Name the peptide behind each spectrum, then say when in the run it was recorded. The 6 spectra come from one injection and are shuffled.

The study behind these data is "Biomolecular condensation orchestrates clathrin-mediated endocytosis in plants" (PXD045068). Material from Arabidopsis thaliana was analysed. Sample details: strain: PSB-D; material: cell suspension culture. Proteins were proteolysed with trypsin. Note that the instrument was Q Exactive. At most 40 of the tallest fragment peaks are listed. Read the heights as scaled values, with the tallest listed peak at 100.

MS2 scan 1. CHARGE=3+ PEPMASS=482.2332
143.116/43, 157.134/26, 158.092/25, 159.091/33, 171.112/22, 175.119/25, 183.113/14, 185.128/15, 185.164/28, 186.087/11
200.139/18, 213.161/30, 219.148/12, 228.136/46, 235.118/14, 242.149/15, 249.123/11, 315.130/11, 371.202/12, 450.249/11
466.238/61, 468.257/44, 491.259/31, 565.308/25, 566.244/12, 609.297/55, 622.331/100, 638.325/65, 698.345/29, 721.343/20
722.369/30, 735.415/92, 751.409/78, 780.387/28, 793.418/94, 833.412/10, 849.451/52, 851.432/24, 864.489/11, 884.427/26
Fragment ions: 158.092: a(2) | 159.091: imm(W) | 186.087: b(2) | 315.130: b(3) | 371.202: y(3) | 450.249: y(4)-H2O | 468.257: y(4) | 698.345: y(6) | 884.427: y(7)
Top hit: NAEFVWTEPHSK (confident)
tR = 28.2 min

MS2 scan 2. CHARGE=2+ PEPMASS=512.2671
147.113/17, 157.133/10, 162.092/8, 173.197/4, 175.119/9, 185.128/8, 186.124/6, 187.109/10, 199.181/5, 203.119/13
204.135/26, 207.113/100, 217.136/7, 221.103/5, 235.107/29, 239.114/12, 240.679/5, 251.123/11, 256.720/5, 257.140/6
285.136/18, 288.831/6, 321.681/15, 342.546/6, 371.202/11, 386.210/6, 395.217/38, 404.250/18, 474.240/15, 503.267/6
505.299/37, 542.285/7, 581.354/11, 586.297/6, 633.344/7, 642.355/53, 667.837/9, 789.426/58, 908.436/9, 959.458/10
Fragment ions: 147.113: y(1) | 186.124: y(2)-H2O | 187.109: y(2)-NH3 | 204.135: y(2) | 207.113: a(2) | 221.103: int. HT-H2O | 235.107: b(2) | 239.114: int. HT | 257.140: int. FH-CO | 285.136: int. FH | 321.681: y(6) 2+ | 386.210: y(7)-H2O 2+ | 395.217: y(7) 2+ | 404.250: y(4) | 503.267: parent-H2O 2+ | 505.299: y(5) | 642.355: y(6) | 789.426: y(7)
Top hit: SFFHTSLGK (confident)
tR = 26.4 min

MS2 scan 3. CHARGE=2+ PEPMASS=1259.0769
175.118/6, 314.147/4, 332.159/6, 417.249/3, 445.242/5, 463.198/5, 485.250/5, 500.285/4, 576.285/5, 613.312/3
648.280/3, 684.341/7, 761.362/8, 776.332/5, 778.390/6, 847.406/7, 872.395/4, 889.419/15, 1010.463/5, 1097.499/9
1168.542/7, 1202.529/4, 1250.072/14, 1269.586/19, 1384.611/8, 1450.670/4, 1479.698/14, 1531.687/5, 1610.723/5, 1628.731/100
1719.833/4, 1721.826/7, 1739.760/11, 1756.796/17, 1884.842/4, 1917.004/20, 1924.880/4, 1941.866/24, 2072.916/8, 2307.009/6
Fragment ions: 175.118: y(1) | 314.147: int. GQQ | 332.159: int. PSF | 417.249: a(4) | 445.242: b(4) | 463.198: int. PSFM | 485.250: y(3) | 576.285: b(5) | 613.312: y(4) | 648.280: int. PSFMGQ | 684.341: y(5) | 761.362: b(7) | 847.406: y(6) | 872.395: b(8)-NH3 | 889.419: b(8) | 1010.463: y(7) | 1097.499: y(8) | 1168.542: y(9) | 1202.529: y(20) 2+ | 1250.072: parent-H2O 2+ | 1269.586: y(10) | 1384.611: y(11) | 1531.687: y(12) | 1610.723: y(13)-H2O | 1628.731: y(13) | 1739.760: y(14)-NH3 | 1756.796: y(14) | 1884.842: y(15) | 1941.866: y(16) | 2072.916: y(17) | 2307.009: y(19)
Top hit: LPSFMGQQPFDTASYYAQFYR (confident)
tR = 45.6 min

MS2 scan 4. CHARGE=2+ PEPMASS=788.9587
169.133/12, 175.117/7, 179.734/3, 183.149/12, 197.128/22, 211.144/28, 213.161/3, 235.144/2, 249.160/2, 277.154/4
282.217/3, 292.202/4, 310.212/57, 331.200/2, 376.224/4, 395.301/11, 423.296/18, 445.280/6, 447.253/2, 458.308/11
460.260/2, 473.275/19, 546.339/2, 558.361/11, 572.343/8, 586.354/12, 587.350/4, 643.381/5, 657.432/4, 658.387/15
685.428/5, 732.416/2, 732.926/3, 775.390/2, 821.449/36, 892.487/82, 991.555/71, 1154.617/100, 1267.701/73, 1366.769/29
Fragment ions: 169.133: int. PV-CO | 175.117: y(1) | 183.149: a(2) | 197.128: int. PV | 211.144: b(2) | 213.161: int. VL | 249.160: int. LY-CO | 277.154: int. LY | 282.217: a(3) | 292.202: b(3)-H2O | 310.212: b(3) | 376.224: int. VLY | 395.301: a(4) | 423.296: b(4) | 458.308: y(4) | 473.275: int. PVLY | 558.361: a(5) | 572.343: int. PVLYV | 586.354: b(5) | 587.350: y(5) | 643.381: int. PVLYVA | 657.432: a(6) | 658.387: y(6) | 685.428: b(6) | 732.416: y(13) 2+ | 821.449: y(7) | 892.487: y(8) | 991.555: y(9) | 1154.617: y(10) | 1267.701: y(11) | 1366.769: y(12)
Top hit: LPVLYVAYAEGLIR (confident)
tR = 46.9 min

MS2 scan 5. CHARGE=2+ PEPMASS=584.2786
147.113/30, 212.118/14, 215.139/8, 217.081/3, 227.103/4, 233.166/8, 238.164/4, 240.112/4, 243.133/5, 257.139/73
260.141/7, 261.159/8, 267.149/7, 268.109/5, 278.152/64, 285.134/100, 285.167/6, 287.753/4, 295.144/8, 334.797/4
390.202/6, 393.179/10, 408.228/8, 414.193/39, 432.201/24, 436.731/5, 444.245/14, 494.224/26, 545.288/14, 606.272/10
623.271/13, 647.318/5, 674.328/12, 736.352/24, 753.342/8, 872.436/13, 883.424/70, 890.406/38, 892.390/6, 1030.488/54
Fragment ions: 147.113: y(1) | 215.139: int. LE-CO | 217.081: int. TD | 233.166: int. FL-CO | 243.133: int. LE | 257.139: a(2) | 260.141: y(2)-H2O | 261.159: int. FL | 267.149: int. FF-CO | 278.152: y(2) | 285.134: b(2) | 295.144: int. FF | 390.202: int. FLE | 393.179: y(3) | 408.228: int. FFL | 414.193: b(3)-H2O | 432.201: b(3) | 494.224: y(4) | 545.288: b(4) | 623.271: y(5) | 674.328: b(5) | 736.352: y(6) | 883.424: y(7) | 890.406: b(7) | 1030.488: y(8)
Top hit: HFFLETDMK (confident)
tR = 30.4 min

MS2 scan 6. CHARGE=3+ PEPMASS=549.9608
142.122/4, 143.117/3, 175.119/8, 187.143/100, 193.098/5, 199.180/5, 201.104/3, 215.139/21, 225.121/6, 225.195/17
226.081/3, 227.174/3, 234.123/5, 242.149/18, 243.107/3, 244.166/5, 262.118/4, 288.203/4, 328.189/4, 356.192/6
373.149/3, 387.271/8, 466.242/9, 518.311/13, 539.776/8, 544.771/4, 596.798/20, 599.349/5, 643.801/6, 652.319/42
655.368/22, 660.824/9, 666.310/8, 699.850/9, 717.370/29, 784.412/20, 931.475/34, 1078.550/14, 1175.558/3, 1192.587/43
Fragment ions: 175.119: y(1) | 187.143: a(2) | 199.180: int. IL-CO | 215.139: b(2) | 227.174: int. IL | 234.123: int. NF-CO | 242.149: int. LQ | 243.107: int. QN | 262.118: int. NF | 288.203: y(2) | 328.189: y(5) 2+ | 356.192: int. LQN | 387.271: y(3) | 466.242: y(7) 2+ | 518.311: y(4) | 539.776: y(8) 2+ | 596.798: y(9) 2+ | 652.319: y(10)-NH3 2+ | 655.368: y(5) | 660.824: y(10) 2+ | 717.370: y(11) 2+ | 784.412: y(6) | 931.475: y(7) | 1078.550: y(8) | 1175.558: y(9)-NH3 | 1192.587: y(9)
Top hit: TILQNFFEHMVIR (confident)
tR = 47.2 min